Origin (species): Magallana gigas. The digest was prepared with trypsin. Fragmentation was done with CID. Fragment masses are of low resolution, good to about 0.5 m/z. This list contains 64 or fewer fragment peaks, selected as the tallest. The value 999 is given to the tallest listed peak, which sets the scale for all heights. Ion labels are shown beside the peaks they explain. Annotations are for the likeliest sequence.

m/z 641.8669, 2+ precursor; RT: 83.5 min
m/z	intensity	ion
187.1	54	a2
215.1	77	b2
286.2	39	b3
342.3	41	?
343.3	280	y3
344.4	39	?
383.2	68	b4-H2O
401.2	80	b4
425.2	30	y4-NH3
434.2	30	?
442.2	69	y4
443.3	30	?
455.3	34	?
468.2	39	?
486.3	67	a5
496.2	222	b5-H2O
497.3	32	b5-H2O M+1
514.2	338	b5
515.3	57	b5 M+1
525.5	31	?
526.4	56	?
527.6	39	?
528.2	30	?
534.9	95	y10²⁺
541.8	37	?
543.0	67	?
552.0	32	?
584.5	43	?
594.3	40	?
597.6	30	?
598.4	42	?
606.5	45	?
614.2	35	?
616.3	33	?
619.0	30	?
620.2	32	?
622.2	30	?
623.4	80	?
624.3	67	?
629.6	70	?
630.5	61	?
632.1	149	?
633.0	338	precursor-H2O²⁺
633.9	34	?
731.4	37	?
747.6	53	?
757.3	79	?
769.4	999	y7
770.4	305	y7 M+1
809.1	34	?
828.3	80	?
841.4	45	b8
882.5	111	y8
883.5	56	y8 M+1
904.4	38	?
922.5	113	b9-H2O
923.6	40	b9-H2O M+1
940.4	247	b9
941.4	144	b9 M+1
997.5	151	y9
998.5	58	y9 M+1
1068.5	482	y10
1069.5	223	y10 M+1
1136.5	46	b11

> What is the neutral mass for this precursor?
1281.719 Da, obtained as 2 × (m/z − 1.00728).

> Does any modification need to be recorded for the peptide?
No, none.

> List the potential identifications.
TLADLPETVPVK (firm)

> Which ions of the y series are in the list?
y3, y4, y7, y8, y9 and y10.

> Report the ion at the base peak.
The ion y7 gives the peak at m/z 769.4; it corresponds to the last 7 residues (PETVPVK), charge 1+.

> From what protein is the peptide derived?
MICOS complex subunit MIC13 (A0A8W8P1Z6), residues 97 to 108; the same sequence is also encoded elsewhere (other genes: 6).